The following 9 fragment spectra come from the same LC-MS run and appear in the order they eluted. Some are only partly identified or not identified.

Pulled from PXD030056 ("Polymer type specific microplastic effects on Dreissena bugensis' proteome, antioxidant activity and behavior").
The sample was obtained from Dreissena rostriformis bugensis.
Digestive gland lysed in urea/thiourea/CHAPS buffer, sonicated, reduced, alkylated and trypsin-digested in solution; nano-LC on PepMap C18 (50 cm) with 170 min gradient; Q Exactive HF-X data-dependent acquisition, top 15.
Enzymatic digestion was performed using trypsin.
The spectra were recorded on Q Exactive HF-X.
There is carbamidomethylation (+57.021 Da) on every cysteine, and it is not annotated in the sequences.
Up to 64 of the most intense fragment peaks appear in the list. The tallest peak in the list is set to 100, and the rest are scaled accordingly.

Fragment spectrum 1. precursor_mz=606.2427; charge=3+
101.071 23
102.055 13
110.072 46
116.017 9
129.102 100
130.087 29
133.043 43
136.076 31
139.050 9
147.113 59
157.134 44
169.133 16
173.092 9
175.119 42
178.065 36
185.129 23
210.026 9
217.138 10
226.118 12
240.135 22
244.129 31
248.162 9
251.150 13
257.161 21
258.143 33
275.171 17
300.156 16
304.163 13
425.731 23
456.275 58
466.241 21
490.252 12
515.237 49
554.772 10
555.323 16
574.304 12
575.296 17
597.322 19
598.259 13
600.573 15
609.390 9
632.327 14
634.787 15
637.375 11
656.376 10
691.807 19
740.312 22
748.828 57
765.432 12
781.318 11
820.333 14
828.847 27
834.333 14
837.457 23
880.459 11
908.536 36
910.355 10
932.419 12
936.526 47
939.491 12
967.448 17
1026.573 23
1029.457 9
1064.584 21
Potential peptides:
1) CCNNCEEVRD[Methyl]QYR (0.60)
2) CCNNCEEVR[Methyl]DQYR (0.25)
Peak identities for the first candidate: 101.071 -> imm. Q; 102.055 -> imm. E; 133.043 -> a1; 136.076 -> imm. Y; 175.119 -> y1; 425.731 -> y6²⁺; 466.241 -> y3; 490.252 -> y7²⁺; 554.772 -> y8²⁺; 600.573 -> parent-NH3³⁺; 634.787 -> y9²⁺; 691.807 -> y10²⁺; 740.312 -> y11-NH3²⁺; 748.828 -> y11²⁺; 820.333 -> y12-NH3²⁺; 828.847 -> y12²⁺

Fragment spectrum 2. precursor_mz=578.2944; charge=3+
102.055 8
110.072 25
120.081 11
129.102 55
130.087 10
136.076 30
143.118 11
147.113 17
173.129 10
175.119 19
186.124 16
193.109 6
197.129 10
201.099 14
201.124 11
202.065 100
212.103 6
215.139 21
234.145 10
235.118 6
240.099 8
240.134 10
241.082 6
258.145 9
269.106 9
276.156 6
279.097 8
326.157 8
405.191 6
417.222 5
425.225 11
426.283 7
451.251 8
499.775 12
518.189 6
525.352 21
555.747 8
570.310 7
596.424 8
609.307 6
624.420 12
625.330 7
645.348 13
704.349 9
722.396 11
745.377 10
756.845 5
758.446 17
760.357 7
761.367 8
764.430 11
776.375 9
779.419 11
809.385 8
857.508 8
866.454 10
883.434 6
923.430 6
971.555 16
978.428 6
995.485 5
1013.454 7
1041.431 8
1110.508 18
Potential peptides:
1) ELGIEKDDKDAIEEK picked at isotope +1 (0.90)
Peak identities: 102.055 -> a1; 129.102 -> y1-H2O; 130.087 -> y1-NH3; 147.113 -> y1; 215.139 -> a2; 258.145 -> y2-H2O; 276.156 -> y2; 704.349 -> y6; 745.377 -> y13²⁺

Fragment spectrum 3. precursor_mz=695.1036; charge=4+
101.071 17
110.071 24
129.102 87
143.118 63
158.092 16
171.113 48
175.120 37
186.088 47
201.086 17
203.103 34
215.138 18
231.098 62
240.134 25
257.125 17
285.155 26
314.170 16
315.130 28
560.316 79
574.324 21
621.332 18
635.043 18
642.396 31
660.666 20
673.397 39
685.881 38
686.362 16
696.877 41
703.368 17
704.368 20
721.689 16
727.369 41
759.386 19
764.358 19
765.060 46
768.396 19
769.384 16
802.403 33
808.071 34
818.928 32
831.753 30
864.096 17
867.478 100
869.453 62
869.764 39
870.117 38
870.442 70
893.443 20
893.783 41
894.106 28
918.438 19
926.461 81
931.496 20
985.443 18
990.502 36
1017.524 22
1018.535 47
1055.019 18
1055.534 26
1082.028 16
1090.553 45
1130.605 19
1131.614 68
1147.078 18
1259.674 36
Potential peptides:
1) VANAELAEKNNNLEREN[Deamidated]GHLSGQLR (0.65)
2) VANAELAEKN[Deamidated]NNLERENGHLSGQLR (0.15)
3) VANAELAEKNN[Deamidated]NLERENGHLSGQLR (0.10)
4) VANAELAEKNNN[Deamidated]LERENGHLSGQLR (0.10)
Peak identities for the first candidate: 101.071 -> imm. Q; 110.071 -> imm. H; 143.118 -> a2; 158.092 -> y1-NH3; 171.113 -> b2; 175.120 -> y1; 186.088 -> internal AN; 201.086 -> internal AE; 257.125 -> internal ANA; 285.155 -> b3; 314.170 -> internal AEL; 315.130 -> internal NAE; 560.316 -> y5; 660.666 -> y17³⁺; 673.397 -> y6; 727.369 -> y19³⁺; 765.060 -> y20³⁺; 808.071 -> y21³⁺; 831.753 -> y22³⁺; 867.478 -> y8; 869.764 -> y23³⁺; 893.443 -> y24³⁺; 893.783 -> y24³⁺ iso1; 926.461 -> y16²⁺; 990.502 -> y17²⁺; 1055.019 -> y18²⁺; 1082.028 -> y19-NH3²⁺; 1090.553 -> y19²⁺; 1147.078 -> y20²⁺

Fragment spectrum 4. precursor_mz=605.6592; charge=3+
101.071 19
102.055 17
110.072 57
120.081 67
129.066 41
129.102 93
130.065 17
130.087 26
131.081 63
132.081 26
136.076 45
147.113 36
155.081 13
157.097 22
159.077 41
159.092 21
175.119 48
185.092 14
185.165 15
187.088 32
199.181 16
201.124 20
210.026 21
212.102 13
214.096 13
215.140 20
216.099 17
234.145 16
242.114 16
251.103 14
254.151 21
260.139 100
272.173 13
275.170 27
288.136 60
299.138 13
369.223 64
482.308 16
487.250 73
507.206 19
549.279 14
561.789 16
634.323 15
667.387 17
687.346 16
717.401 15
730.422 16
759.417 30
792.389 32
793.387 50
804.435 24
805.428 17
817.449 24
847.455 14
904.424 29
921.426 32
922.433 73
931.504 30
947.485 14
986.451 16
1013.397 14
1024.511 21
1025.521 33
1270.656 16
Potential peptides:
1) SAGTLITTHNSTFIPPR picked at isotope +2 (0.99)
Peak identities: 110.072 -> imm. H; 120.081 -> imm. F; 131.081 -> a2; 159.077 -> b2; 175.119 -> y1; 216.099 -> b3; 272.173 -> y2; 299.138 -> b4-H2O; 369.223 -> y3; 482.308 -> y4; 730.422 -> y6; 817.449 -> y7; 931.504 -> y8; 1270.656 -> y11

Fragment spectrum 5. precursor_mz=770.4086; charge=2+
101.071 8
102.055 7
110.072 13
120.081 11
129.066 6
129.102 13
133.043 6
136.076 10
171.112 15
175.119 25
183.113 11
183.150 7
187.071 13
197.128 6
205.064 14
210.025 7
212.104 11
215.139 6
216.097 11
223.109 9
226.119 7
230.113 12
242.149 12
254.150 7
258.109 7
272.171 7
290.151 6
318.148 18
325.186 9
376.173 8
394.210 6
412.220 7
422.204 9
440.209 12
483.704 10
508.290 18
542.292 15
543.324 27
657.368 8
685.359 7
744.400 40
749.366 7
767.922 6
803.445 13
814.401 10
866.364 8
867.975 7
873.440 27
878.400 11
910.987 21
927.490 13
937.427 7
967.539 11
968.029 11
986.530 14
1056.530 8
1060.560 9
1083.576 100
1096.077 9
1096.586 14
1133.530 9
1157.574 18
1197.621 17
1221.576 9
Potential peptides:
1) LGATNPLESNPGTIR (0.99)
Peak identities: 102.055 -> imm. E; 171.112 -> b2; 175.119 -> y1; 212.104 -> internal GAT-H2O; 230.113 -> internal GAT; 242.149 -> b3; 325.186 -> b4-H2O; 440.209 -> b5-NH3; 542.292 -> y10²⁺; 543.324 -> y5; 657.368 -> y6; 685.359 -> y13²⁺; 744.400 -> y7; 873.440 -> y8; 986.530 -> y9; 1083.576 -> y10; 1197.621 -> y11

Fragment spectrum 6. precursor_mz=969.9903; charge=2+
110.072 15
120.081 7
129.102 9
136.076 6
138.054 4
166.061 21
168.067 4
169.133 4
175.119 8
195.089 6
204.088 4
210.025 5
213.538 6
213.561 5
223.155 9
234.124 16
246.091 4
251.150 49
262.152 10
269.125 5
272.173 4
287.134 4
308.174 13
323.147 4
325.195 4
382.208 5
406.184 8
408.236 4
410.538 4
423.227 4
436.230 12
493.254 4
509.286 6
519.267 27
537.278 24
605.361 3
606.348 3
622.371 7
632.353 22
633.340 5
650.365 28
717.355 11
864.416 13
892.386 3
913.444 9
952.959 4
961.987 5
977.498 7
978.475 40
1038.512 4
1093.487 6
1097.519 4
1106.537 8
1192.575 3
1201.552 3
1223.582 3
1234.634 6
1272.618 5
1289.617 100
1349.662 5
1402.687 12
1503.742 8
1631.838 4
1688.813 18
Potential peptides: no confident match

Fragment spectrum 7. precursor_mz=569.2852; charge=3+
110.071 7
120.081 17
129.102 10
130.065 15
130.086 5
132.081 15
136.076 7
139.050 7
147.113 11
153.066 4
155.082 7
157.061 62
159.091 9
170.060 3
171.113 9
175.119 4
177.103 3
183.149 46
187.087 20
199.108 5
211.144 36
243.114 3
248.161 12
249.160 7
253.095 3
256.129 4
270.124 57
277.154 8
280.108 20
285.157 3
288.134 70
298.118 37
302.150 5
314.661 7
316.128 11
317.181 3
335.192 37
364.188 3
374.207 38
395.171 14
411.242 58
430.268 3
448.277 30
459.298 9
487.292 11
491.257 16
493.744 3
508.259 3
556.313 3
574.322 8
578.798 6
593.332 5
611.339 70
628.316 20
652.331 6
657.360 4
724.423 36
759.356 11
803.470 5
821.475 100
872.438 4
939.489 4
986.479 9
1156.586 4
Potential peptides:
1) TPGFFGINLMHGSATR (0.90)
Peak identities: 110.071 -> imm. H; 120.081 -> imm. F; 171.113 -> a2; 175.119 -> y1; 199.108 -> b2; 256.129 -> b3; 314.661 -> y6²⁺; 491.257 -> y5; 493.744 -> y9²⁺; 578.798 -> y11²⁺; 628.316 -> y6; 652.331 -> y12²⁺; 759.356 -> y7; 872.438 -> y8; 986.479 -> y9; 1156.586 -> y11

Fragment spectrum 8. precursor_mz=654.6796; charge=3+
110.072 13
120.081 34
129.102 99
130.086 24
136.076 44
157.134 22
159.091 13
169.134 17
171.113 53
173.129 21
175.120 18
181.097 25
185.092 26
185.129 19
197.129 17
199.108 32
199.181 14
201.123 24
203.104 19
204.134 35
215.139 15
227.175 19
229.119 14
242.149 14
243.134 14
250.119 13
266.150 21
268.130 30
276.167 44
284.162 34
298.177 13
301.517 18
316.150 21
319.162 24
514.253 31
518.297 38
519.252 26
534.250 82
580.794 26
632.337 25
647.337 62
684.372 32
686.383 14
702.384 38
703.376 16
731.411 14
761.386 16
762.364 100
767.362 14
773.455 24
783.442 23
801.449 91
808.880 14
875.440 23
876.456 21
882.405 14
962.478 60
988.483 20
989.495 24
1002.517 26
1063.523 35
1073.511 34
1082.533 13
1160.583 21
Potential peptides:
1) KLEFPSVPTSLDLSQDGK picked at isotope +1 (0.99)
Peak identities: 120.081 -> imm. F; 129.102 -> y1-H2O; 130.086 -> y1-NH3; 169.134 -> internal VP-CO; 171.113 -> internal PT-CO; 173.129 -> internal SL-CO; 181.097 -> internal PT-H2O; 185.092 -> internal PS; 197.129 -> internal VP; 199.108 -> internal PT; 201.123 -> internal SL; 204.134 -> y2; 215.139 -> internal LE-CO; 229.119 -> internal LD; 243.134 -> internal LE; 266.150 -> internal PSV-H2O; 284.162 -> internal PSV; 298.177 -> internal VPT; 316.150 -> internal SLD; 319.162 -> y3; 514.253 -> internal PTSLD; 518.297 -> b4; 534.250 -> y5; 580.794 -> y11²⁺; 647.337 -> y6; 684.372 -> b6-H2O; 702.384 -> b6; 762.364 -> y7; 773.455 -> a7; 783.442 -> b7-H2O; 801.449 -> b7; 875.440 -> y8; 962.478 -> y9; 1063.523 -> y10; 1160.583 -> y11

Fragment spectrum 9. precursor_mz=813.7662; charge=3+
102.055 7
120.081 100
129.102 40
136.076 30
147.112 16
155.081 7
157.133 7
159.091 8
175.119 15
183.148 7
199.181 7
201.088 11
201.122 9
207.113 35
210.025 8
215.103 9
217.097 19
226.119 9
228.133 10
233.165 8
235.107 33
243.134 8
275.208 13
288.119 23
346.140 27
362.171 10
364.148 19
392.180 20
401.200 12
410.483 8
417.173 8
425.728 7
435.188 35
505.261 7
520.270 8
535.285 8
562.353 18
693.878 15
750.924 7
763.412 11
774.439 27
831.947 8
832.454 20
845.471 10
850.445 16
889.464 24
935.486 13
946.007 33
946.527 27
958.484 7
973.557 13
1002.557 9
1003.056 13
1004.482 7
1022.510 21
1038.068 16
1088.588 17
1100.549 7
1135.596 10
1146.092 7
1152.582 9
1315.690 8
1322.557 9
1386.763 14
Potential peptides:
1) FSEAIIDYIANIDKAPDTSVKK picked at isotope +1 (0.99)
Peak identities: 102.055 -> imm. E; 120.081 -> imm. F; 129.102 -> y1-H2O; 136.076 -> imm. Y; 147.112 -> y1; 201.088 -> internal EA; 207.113 -> a2; 217.097 -> b2-H2O; 228.133 -> internal NI; 235.107 -> b2; 275.208 -> y2; 288.119 -> internal SEA; 346.140 -> b3-H2O; 364.148 -> b3; 392.180 -> internal IDY; 401.200 -> internal SEAI; 417.173 -> b4-H2O; 435.188 -> b4; 505.261 -> internal IIDY; 562.353 -> y5; 693.878 -> y13²⁺; 774.439 -> y7; 831.947 -> y15²⁺; 832.454 -> y15²⁺ iso1; 845.471 -> y8; 889.464 -> y16²⁺; 946.007 -> y17²⁺; 973.557 -> y9; 1002.557 -> y18²⁺; 1003.056 -> y18²⁺ iso1; 1038.068 -> y19²⁺; 1088.588 -> y10; 1146.092 -> y21²⁺; 1386.763 -> y13